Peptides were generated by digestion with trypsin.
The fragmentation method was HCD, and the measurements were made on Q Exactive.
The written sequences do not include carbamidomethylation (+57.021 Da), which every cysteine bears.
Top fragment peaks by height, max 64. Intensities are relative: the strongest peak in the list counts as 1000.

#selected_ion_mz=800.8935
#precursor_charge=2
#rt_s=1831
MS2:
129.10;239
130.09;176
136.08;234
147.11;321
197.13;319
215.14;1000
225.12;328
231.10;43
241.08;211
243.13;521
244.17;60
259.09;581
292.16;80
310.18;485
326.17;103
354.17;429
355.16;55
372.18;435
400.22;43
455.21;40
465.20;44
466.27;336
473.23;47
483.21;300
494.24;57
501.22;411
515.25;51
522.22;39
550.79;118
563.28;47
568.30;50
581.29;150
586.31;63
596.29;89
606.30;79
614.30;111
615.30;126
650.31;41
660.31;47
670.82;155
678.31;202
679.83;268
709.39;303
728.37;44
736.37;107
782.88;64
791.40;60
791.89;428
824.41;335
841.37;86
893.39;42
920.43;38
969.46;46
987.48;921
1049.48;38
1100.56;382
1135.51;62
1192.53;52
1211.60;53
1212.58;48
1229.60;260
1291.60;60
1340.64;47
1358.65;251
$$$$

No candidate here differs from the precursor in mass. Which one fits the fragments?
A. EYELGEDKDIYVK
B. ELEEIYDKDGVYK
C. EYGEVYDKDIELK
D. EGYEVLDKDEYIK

Answer: B (ELEEIYDKDGVYK).

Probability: 99%
Peak labels: 215.14: a2, 987.48: y8, 259.09: int(EE), 243.13: b2, 310.18: y2, 372.18: b3, 354.17: b3-H2O, 791.89: precursor-H2O(2+), 501.22: b4, 1100.56: y9, 466.27: y4, 824.41: y7, 225.12: b2-H2O, 147.11: y1, 709.39: y6, 483.21: b4-H2O, 679.83: y11(2+), 1229.60: y10, 1358.65: y11, 129.10: y1-H2O, 136.08: imm(Y), 241.08: int(EE-H2O), 130.09: y1-NH3, 670.82: y11-H2O(2+), 581.29: y5, 615.30: y10(2+), 550.79: y9(2+), 614.30: b5, 736.37: y12(2+), 596.29: b5-H2O, 292.16: y2-H2O, 606.30: y10-H2O(2+), 586.31: a5, 1135.51: b9, 1291.60: b11, 494.24: y8(2+), 1211.60: y10-H2O, 1192.53: b10, 1212.58: y10-NH3, 473.23: a4, 1340.64: y11-H2O, 563.28: y5-H2O, 969.46: y8-H2O, 231.10: int(EE-CO), 400.22: int(KDGV), 522.22: int(YDKD)